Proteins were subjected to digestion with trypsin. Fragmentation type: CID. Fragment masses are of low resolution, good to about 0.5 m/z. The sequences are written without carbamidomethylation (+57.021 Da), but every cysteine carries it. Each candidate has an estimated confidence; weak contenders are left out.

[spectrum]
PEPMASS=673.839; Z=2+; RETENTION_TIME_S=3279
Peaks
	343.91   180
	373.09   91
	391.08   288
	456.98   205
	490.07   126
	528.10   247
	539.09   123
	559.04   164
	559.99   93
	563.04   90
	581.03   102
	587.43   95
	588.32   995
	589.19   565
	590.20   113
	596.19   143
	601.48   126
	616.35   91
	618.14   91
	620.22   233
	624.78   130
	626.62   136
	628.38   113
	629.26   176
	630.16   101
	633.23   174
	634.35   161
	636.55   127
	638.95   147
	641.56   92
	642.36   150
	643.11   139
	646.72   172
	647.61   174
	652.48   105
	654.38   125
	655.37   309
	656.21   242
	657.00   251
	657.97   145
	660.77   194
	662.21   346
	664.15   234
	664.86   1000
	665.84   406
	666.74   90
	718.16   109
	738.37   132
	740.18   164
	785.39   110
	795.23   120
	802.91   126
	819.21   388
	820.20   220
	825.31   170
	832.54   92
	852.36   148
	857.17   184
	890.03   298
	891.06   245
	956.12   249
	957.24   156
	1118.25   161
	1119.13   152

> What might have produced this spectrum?
  DIDLATEVVEDK, confident

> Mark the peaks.
b3 at 343.91; y3 at 391.08; b4 at 456.98; y4 at 490.07; b5 at 528.10; y11 2+ at 616.35; b6 at 629.26; precursor-H2O 2+ at 664.86; y6 at 718.16; b7-H2O at 740.18; y7 at 819.21; y7 M+1 at 820.20; b8 at 857.17; b9 at 956.12; b9 M+1 at 957.24; y10 at 1118.25

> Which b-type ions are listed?
b3, b4, b5, b6, b8 and b9.

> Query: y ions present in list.
y3, y4, y6, y7, y10 and y11.